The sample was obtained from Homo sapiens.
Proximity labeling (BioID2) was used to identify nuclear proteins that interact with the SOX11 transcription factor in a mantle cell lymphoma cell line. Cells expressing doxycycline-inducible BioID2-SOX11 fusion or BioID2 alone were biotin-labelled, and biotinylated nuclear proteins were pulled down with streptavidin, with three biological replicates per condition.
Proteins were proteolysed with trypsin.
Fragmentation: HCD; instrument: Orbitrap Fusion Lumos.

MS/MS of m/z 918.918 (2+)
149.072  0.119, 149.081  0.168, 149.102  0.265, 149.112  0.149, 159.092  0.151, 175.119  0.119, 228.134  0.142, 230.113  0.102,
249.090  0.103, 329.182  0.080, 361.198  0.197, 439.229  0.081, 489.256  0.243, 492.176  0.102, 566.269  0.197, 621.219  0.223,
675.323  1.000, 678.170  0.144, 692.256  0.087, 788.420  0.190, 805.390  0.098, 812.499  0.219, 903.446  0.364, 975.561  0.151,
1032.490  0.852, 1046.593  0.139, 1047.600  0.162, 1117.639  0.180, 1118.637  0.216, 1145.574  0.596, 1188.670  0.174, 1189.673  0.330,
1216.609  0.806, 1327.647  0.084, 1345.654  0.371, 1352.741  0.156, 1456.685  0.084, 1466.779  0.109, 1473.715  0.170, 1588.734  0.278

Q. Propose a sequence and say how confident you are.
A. M[Oxidation]TDQEAIQ[Deamidated]DLWQWR
How sure: very strong, 99%

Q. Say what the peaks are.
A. 175.119 [y1], 361.198 [y2], 489.256 [y3], 788.420 [y5], 903.446 [y6], 1032.490 [y7], 1145.574 [y8], 1216.609 [y9], 1345.654 [y10], 1473.715 [y11], 1588.734 [y12], 249.090 [b2], 492.176 [b4], 621.219 [b5], 692.256 [b6], 1327.647 [y10-18], 1456.685 [y11-17], 159.092 [immonium W]

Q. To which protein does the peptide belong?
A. Nucleophosmin (NPM1, P06748), residues 278 to 291.

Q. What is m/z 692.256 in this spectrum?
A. m/z 692.256 is assigned as b6, that is, the first 6 residues (MTDQEA), charge 1+.

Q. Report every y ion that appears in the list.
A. y1, y2, y3, y5, y6, y7, y8, y9, y10, y11 and y12.

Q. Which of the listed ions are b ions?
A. b2, b4, b5 and b6.